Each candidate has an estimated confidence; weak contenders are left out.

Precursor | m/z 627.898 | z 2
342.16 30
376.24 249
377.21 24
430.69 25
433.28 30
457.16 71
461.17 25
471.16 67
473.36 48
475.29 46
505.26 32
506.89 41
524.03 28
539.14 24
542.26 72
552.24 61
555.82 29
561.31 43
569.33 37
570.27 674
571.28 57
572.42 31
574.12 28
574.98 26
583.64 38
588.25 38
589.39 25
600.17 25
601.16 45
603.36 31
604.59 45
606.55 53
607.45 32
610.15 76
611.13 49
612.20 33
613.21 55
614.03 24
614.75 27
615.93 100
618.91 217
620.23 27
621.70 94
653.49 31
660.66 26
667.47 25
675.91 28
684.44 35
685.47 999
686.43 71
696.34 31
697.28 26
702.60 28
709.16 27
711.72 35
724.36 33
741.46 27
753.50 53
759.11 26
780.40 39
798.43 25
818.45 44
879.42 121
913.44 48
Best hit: LEVDIPLVK[+229.1629] [99%]
Modifications: a TMT 6/10/11-plex tag on K9
Formula: C56[13C]4H104N11[15N]O16
Intensity explained: 58%
Bond coverage: 5 of 8
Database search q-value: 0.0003
Measured neutral mass: 1253.781 Da
Fragment annotation:
342.16	b3
376.24	y1
377.21	y1 M+1
457.16	b4
475.29	y2
552.24	b5-18
570.27	b5
571.28	b5 M+1
618.91	parent-18^2
685.47	y4
686.43	y4 M+1
780.40	b7
798.43	y5
879.42	b8

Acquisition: Sample from Homo sapiens. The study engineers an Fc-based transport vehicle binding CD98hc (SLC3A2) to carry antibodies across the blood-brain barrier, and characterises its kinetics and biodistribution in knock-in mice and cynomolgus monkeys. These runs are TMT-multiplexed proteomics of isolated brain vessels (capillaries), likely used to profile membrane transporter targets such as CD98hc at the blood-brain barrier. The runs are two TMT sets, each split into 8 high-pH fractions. Proteolysis: trypsin. The spectra come from Orbitrap Fusion, and fragmentation was by CID. MS2 resolution: low (0.5 m/z tolerance).